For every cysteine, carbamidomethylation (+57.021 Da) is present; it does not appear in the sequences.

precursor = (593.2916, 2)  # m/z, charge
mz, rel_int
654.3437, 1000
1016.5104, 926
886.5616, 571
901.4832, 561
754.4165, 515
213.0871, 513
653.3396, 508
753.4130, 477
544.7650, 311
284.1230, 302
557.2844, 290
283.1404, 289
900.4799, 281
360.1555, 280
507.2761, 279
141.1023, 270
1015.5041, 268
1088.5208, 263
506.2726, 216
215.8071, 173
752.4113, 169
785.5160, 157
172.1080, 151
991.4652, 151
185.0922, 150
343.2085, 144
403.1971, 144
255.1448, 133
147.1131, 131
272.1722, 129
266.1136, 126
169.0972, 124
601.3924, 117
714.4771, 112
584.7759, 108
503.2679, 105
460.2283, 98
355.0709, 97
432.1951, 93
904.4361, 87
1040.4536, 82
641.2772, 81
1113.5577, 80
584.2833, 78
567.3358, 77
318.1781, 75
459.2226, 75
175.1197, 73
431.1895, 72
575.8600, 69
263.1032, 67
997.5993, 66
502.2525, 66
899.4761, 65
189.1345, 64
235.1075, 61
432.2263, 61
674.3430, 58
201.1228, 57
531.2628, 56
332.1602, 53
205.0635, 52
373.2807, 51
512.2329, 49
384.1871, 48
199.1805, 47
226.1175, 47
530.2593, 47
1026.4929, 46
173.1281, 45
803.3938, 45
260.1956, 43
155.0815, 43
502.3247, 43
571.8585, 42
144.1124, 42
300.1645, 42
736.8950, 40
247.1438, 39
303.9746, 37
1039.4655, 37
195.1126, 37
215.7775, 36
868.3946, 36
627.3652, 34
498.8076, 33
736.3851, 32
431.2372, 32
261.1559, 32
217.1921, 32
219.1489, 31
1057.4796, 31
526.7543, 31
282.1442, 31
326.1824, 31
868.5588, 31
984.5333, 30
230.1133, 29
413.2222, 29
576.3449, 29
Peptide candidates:
1) PPSTEELNGNK: 0.90
Chemical formula: C49H80N14O20 | Explained intensity: 12% | Bonds covered: 10 of 10 | Measured neutral mass: 1184.569 Da | Specificity: one end was not made by the enzyme
Fragment matches:
147.1131 y1
195.1126 b2
261.1559 y2
282.1442 b3
300.1645 y3-H2O
318.1781 y3
432.2263 y4
512.2329 b5
544.7650 y10++
584.2833 precursor-H2O++
584.7759 precursor-NH3++
641.2772 b6
674.3430 y6
803.3938 y7
868.3946 b8
904.4361 y8
991.4652 y9
1039.4655 b10
1088.5208 y10

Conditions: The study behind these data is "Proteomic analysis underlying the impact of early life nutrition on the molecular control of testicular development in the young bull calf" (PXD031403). Biological source: Bos taurus. The peptides result from digestion with trypsin. Spectra from Q Exactive, fragmentation method HCD.